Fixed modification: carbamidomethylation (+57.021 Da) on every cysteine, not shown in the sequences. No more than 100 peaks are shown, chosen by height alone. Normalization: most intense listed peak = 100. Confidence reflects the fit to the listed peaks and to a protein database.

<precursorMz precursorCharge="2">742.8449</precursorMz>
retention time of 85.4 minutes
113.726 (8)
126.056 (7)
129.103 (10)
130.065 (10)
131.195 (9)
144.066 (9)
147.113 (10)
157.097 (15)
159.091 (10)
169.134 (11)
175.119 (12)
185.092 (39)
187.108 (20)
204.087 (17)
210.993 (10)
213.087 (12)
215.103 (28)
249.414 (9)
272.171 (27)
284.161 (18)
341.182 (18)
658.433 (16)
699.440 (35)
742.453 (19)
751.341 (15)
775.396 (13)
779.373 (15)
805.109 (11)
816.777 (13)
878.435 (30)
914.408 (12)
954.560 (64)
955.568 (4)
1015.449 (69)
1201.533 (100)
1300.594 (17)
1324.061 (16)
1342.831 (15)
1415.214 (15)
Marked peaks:
157.097	a2
159.091	imm W
175.119	y1
185.092	b2
284.161	b3
751.341	y5
914.408	y6
1015.449	y7
1201.533	y8
1300.594	y9
Possible peptides:
* SPVWTYYYSYR, probability 99%
Modified residues: none | Theoretical neutral mass: 1483.6772 Da | Error: -1.3 ppm | Intensity explained: 39% | Taxon: Apis mellifera | Residues whose order the peaks leave open: S1-P2, Y7-Y10

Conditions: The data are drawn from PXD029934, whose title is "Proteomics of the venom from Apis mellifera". Organism of origin: Apis mellifera. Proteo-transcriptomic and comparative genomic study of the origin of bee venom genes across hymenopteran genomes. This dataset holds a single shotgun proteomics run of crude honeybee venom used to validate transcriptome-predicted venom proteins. The proteins had been digested by trypsin. Instrument | Q Exactive HF-X.